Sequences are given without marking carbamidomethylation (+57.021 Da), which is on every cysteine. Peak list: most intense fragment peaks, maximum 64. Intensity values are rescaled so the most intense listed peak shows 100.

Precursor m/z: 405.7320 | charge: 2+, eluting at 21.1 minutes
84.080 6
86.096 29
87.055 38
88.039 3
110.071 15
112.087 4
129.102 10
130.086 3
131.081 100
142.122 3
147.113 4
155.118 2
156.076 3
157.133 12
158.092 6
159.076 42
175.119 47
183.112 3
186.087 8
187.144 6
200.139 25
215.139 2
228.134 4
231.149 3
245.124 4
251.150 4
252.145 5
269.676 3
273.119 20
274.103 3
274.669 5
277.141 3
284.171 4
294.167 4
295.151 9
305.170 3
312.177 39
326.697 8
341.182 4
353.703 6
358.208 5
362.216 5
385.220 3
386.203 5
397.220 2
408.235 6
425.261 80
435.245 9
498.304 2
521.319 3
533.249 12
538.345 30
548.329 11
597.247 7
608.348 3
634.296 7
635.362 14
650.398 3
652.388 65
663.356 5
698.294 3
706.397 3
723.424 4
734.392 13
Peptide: SANILHR (firm, 99%)
Chemical formula: C34H59N13O10; Calculated monoisotopic mass: 809.4508 Da; Matched intensity: 80%
Peak labels:
86.096,immonium L/I
87.055,immonium N
110.071,immonium H
112.087,immonium R-NH3
131.081,a2
158.092,y1-NH3
159.076,b2
175.119,y1
186.087,internal-AN
200.139,internal-NI-CO
228.134,internal-NI
245.124,a3
251.150,internal-LH
269.676,y4++
273.119,b3
294.167,y2-H2O
295.151,y2-NH3
312.177,y2
326.697,y5++
353.703,y6-NH3++
358.208,a4
362.216,y6++
386.203,b4
397.220,prec-NH3++
408.235,y3-NH3
425.261,y3
521.319,y4-NH3
538.345,y4
635.362,y5-NH3
652.388,y5
706.397,y6-NH3
723.424,y6

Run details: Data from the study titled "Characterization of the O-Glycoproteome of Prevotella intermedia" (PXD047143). The sample was obtained from Prevotella intermedia ATCC 25611 = DSM 20706. Peptides were produced with trypsin as the protease. These spectra were measured on Orbitrap Fusion Lumos.